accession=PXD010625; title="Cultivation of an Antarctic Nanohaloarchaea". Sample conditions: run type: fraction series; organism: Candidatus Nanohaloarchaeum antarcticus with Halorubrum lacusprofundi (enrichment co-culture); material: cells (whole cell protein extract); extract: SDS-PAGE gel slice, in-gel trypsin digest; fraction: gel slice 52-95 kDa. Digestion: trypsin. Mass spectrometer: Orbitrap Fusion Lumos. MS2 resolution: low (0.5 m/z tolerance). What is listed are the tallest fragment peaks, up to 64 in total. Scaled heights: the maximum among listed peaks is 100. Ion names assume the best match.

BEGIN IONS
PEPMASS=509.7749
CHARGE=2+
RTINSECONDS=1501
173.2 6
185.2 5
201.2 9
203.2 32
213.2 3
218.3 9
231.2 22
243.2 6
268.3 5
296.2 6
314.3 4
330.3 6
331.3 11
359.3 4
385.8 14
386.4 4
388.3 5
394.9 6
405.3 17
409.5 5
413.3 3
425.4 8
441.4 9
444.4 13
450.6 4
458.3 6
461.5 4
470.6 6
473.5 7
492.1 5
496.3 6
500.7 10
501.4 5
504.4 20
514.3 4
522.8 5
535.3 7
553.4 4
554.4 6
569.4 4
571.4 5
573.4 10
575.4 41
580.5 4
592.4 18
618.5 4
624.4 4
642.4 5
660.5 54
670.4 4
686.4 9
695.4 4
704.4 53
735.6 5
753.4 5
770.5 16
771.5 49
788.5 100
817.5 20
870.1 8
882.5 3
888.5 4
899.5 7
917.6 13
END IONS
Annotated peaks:
mz,ion
218.3,y2+ +AK
331.3,y3+ +L
444.4,y4+ +L
573.4,y5+ +E
660.5,y6+ +S
788.5,y7+ +Q
917.6,y8+ +E
231.2,b2+ +TE
359.3,b3+ +Q
575.4,b5+ +SE
201.2,y2-NH3+
314.3,y3-NH3+
642.4,y6-H2O+
770.5,y7-H2O+
771.5,y7-NH3+
385.8,y7-H2O++
899.5,y8-H2O+
213.2,b2-H2O+
670.4,b6-H2O+
203.2,a2+
500.7,precursor-H2O++
What it could be: {"TEQSELLAK": "near certain"}
Modified residues: none
Elemental formula: C43H75N11O17
Theoretical neutral mass: 1017.5342 Da
Precursor mass error: +1.0 ppm
Backbone bonds with an ion: 7 of 8
Neutral mass: 1017.535 Da
Stretches of unproven order: A8-K9